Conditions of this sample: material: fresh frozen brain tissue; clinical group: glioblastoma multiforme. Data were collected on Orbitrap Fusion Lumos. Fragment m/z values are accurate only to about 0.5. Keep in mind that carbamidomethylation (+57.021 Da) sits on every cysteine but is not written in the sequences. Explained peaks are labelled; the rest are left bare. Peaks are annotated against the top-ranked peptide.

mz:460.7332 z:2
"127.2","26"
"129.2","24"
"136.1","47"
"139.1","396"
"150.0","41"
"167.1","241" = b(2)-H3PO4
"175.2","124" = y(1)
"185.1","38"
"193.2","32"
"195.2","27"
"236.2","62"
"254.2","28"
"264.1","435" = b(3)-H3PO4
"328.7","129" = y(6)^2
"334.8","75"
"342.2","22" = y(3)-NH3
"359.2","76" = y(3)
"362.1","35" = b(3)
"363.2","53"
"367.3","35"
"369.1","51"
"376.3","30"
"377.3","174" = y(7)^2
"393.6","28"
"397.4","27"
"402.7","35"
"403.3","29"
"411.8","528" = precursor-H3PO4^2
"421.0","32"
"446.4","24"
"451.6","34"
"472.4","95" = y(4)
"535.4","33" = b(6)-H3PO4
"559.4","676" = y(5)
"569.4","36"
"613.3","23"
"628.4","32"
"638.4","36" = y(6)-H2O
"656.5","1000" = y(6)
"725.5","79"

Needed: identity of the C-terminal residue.
Residue: arginine (R).

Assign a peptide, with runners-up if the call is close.
1. S(+79.97)PPSLALR - 99%

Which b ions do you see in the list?
b3.

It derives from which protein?
Rho guanine nucleotide exchange factor 11 (ARHGEF11, O15085), residues 1413 to 1420.

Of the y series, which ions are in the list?
y1, y3, y4, y5, y6 and y7.